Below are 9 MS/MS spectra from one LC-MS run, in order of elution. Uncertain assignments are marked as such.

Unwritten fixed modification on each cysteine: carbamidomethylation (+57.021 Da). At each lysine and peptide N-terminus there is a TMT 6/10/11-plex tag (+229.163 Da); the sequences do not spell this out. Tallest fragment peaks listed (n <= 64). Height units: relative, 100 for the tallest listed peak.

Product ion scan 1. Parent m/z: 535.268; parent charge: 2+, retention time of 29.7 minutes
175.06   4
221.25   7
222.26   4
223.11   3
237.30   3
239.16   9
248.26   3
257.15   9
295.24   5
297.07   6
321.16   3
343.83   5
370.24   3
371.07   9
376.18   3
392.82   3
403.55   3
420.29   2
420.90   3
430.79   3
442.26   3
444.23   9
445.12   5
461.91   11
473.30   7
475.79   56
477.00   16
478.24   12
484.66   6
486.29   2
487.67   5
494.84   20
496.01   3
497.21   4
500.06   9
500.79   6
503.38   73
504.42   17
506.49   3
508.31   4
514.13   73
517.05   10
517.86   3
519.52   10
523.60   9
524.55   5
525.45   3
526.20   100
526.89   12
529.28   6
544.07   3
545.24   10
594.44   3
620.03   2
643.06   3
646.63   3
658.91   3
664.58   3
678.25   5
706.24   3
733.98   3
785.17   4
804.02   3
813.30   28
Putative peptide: unknown

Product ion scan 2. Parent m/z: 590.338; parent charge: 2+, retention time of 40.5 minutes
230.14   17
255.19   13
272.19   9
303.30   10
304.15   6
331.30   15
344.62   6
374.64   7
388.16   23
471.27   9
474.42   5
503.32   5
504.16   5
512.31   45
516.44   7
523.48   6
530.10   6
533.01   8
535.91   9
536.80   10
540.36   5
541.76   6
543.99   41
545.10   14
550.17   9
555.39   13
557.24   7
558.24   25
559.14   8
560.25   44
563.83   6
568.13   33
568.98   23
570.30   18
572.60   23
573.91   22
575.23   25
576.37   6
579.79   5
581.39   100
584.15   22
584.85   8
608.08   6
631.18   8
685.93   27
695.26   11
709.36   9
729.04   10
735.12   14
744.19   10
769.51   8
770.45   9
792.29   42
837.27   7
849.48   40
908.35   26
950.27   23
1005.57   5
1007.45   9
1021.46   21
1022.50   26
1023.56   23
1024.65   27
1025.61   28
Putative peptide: TGPPPSAAPR, probability 85%
Share of listed intensity explained: 27%
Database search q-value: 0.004
Source protein: Phosphatidylinositol N-acetylglucosaminyltransferase subunit Q (PAPYR_1965, A0ABQ8USU6)
Organism: Paratrimastix pyriformis
Stretches of unproven order: P4-A7
What each peak is:
- y2, 272.19
- y7, 695.26
- y8, 792.29
- y9, 849.48
- b1, 331.30
- b2, 388.16
- b7, 837.27
- b8, 908.35
- b9, 1005.57
- a1, 303.30
- prec-H2O++, 581.39

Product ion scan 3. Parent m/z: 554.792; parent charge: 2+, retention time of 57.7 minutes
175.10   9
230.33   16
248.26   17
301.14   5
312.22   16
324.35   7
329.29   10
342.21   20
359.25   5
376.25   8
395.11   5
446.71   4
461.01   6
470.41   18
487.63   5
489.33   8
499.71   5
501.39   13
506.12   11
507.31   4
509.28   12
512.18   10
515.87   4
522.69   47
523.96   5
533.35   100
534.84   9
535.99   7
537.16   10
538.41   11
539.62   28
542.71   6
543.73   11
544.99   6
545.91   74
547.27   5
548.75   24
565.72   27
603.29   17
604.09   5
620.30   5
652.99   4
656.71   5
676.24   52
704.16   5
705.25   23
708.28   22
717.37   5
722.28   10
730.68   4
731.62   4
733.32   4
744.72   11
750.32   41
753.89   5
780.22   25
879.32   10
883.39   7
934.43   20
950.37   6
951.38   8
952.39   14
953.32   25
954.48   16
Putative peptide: VCNFPSR, probability 70%
What each peak is:
- y1, 175.10
- y3, 359.25
- y4, 506.12
- y5, 620.30
- y6, 780.22
- b1, 329.29
- b3, 603.29
- b4, 750.32
- b6, 934.43
- y3-NH3, 342.21
- b4-NH3, 733.32
- a1, 301.14
- prec-H2O++, 545.91
- y4 isotope, 507.31
- b3 isotope, 604.09

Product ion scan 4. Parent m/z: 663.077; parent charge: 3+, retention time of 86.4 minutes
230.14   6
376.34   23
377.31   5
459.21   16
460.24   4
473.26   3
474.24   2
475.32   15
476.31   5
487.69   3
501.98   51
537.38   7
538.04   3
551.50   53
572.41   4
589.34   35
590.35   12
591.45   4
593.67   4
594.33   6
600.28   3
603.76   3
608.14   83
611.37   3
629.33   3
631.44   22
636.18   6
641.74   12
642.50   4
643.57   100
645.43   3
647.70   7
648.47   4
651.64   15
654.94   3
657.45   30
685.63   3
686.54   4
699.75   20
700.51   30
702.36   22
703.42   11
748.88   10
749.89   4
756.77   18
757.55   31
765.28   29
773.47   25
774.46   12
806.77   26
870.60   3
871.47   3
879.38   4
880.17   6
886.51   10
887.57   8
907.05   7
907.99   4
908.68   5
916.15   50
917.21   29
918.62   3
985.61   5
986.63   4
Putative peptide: QEQKELAAALAK, probability 75%
What each peak is:
- y1, 376.34
- y4, 631.44
- y5, 702.36
- y6, 773.47
- y7, 886.51
- b5++, 551.50
- b6++, 608.14
- b7++, 643.57
- a2, 459.21
- b11++ or y11-H2O++, 806.77
- prec-H2O+++, 657.45
- y1 isotope, 377.31
- y5 isotope, 703.42
- y6 isotope, 774.46

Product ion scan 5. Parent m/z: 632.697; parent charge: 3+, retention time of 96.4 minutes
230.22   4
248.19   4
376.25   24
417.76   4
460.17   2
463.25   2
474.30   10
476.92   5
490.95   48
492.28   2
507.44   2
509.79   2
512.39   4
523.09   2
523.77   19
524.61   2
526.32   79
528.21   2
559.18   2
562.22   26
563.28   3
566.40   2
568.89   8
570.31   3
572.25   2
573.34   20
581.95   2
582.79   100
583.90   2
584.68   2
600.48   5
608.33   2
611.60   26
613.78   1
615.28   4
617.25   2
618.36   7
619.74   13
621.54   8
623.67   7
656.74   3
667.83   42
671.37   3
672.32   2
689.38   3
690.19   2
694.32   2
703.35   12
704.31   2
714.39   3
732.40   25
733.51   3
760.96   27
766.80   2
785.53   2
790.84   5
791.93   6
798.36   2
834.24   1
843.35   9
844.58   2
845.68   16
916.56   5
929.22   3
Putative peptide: AAGVWEHALVAADK, probability 98%
Share of listed intensity explained: 67%
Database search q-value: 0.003
Source protein: Uncharacterized protein (PAPYR_9109, A0ABQ8UGF6)
Organism: Paratrimastix pyriformis
Stretches of unproven order: A1-E6, V10-A11
What each peak is:
- y1, 376.25
- y3, 562.22
- y5, 732.40
- y6, 845.68
- y7, 916.56
- b6, 843.35
- b7++, 490.95
- b8++, 526.32
- b9++, 582.79
- b11++, 667.83
- b12++, 703.35
- b13++, 760.96
- y2-NH3, 474.30
- y4-H2O, 615.28
- y3 isotope, 563.28
- y5 isotope, 733.51

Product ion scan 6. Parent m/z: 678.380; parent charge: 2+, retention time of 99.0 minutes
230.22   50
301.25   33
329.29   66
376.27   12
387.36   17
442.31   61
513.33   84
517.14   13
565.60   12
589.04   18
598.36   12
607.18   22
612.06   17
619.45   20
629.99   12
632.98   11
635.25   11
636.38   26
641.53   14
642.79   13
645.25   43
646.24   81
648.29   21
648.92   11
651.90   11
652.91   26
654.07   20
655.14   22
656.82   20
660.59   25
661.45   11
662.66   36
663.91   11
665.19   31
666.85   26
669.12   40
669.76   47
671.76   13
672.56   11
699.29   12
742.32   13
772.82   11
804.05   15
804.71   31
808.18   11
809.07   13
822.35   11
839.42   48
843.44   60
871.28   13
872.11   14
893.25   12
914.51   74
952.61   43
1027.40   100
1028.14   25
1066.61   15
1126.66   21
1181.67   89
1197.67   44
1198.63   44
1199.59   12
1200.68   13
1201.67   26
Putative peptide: VLAYYINDR, probability 95%
Share of listed intensity explained: 40%
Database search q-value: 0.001
Source protein: PPM-type phosphatase domain-containing protein (PAPYR_430, A0ABQ8UVP2)
Organism: Paratrimastix pyriformis
Stretches of unproven order: none
What each peak is:
- y6, 843.44
- y7, 914.51
- y8, 1027.40
- b1, 329.29
- b2, 442.31
- b3, 513.33
- b5, 839.42
- b6, 952.61
- b7, 1066.61
- b8, 1181.67
- a1, 301.25
- prec-H2O++, 669.76

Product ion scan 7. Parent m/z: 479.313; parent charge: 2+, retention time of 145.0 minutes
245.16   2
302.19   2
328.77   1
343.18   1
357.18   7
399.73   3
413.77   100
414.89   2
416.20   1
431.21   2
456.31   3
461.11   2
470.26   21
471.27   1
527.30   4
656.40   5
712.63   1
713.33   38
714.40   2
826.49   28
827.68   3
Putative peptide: no reliable match

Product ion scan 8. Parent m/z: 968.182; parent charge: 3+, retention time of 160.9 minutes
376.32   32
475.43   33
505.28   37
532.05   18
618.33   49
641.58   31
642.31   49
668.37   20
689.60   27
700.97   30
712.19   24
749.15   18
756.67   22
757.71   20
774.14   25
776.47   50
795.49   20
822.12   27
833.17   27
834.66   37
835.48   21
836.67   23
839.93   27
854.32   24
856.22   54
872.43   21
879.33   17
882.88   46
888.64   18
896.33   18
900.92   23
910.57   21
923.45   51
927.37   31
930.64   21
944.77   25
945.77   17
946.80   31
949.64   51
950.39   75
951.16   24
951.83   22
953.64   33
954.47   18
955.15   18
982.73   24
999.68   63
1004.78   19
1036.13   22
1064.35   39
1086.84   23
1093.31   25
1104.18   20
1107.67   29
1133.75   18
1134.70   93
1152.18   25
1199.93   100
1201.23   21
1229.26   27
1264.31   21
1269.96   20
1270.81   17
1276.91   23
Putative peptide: no peptide assigned

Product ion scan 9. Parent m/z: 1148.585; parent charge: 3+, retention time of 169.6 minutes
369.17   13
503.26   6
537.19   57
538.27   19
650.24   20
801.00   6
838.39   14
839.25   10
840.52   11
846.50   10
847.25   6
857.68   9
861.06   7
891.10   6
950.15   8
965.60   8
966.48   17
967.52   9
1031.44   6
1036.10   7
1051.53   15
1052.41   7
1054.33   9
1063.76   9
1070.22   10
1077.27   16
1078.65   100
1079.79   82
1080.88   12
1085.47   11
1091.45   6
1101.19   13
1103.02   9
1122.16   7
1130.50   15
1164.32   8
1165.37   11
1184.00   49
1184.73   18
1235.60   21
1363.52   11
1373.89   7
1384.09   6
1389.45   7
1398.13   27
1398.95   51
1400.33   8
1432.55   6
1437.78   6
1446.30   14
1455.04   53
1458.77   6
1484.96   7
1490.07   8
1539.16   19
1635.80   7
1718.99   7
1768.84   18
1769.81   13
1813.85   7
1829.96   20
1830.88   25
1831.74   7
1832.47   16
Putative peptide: FEVTCVLPDGTCCPPVFALSSNILPAPPR, probability 90%
Share of listed intensity explained: 47%
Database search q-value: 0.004
Source protein: Microtubule-associated protein (PAPYR_2666, A0ABQ8UT06)
Organism: Paratrimastix pyriformis
Stretches of unproven order: F1-V6, P8-D9, G10-C13, P14-V16, A18-L19, S20-I23, P25-A26, P27-R29
What each peak is:
- y3, 369.17
- y5, 537.19
- y6, 650.24
- y10, 1051.53
- y12, 1235.60
- y20++, 1077.27
- y22++, 1184.00
- b6, 965.60
- b7, 1078.65
- b13, 1768.84
- b16++, 1031.44
- b23++, 1398.13
- y16++ or a5, 838.39
- y5 isotope, 538.27
- y10 isotope, 1052.41
- b7 isotope, 1079.79
- b13 isotope, 1769.81

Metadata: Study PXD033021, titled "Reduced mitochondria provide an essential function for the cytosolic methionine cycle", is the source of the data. Species of origin: Paratrimastix pyriformis. Proteolysis: trypsin. Run on Orbitrap Fusion, fragmented with CID. Fragment tolerance: 0.5 m/z.